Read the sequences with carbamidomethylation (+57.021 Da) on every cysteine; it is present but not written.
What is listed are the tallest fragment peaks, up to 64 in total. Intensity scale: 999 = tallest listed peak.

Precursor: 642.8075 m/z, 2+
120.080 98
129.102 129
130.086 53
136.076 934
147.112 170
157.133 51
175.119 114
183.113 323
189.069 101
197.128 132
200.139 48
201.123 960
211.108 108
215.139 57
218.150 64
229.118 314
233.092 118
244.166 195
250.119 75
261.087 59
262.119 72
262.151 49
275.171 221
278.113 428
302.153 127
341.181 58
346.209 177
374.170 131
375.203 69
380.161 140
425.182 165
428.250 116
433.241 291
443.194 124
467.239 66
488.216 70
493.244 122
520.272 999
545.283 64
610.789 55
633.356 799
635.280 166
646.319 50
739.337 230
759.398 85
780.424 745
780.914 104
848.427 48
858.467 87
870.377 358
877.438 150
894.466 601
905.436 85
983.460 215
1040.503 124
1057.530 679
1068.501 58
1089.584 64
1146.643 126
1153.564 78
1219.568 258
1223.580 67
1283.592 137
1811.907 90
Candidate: MGLLMSNEYAR
Match probability: 0.99
Close rivals: none in contention
Modified residues: none
Precursor mass error: +0.2 ppm
Share of listed intensity explained: 18%
Observed mass: 1283.600 Da
Residues the ladder does not order: S6-A10
Ions assigned:
120.080 98 unassigned
129.102 129 unassigned
130.086 53 unassigned
136.076 934 Imm-Y
147.112 170 unassigned
157.133 51 unassigned
175.119 114 y1
183.113 323 unassigned
189.069 101 b2
197.128 132 unassigned
200.139 48 unassigned
201.123 960 unassigned
211.108 108 unassigned
215.139 57 unassigned
218.150 64 unassigned
229.118 314 unassigned
233.092 118 unassigned
244.166 195 unassigned
250.119 75 unassigned
261.087 59 unassigned
262.119 72 unassigned
262.151 49 unassigned
275.171 221 unassigned
278.113 428 unassigned
302.153 127 b3
341.181 58 unassigned
346.209 177 unassigned
374.170 131 unassigned
375.203 69 unassigned
380.161 140 unassigned
425.182 165 unassigned
428.250 116 unassigned
433.241 291 unassigned
443.194 124 unassigned
467.239 66 unassigned
488.216 70 unassigned
493.244 122 unassigned
520.272 999 unassigned
545.283 64 unassigned
610.789 55 unassigned
633.356 799 unassigned
635.280 166 y5-NH3
646.319 50 unassigned
739.337 230 y6
759.398 85 unassigned
780.424 745 unassigned
780.914 104 unassigned
848.427 48 unassigned
858.467 87 unassigned
870.377 358 y7
877.438 150 unassigned
894.466 601 unassigned
905.436 85 unassigned
983.460 215 y8
1040.503 124 unassigned
1057.530 679 unassigned
1068.501 58 unassigned
1089.584 64 unassigned
1146.643 126 unassigned
1153.564 78 y10
1219.568 258 unassigned
1223.580 67 unassigned
1283.592 137 unassigned
1811.907 90 unassigned

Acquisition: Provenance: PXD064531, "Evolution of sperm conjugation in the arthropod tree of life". Sample details: organism: Cuerna striata; material: spermatostyles (pooled from several males); extract: SDS-PAGE gel slice, in-gel tryptic digest; fraction: gel slice 2. Peptides were produced with trypsin as the protease. Mass spectrometer used: Orbitrap Fusion Lumos.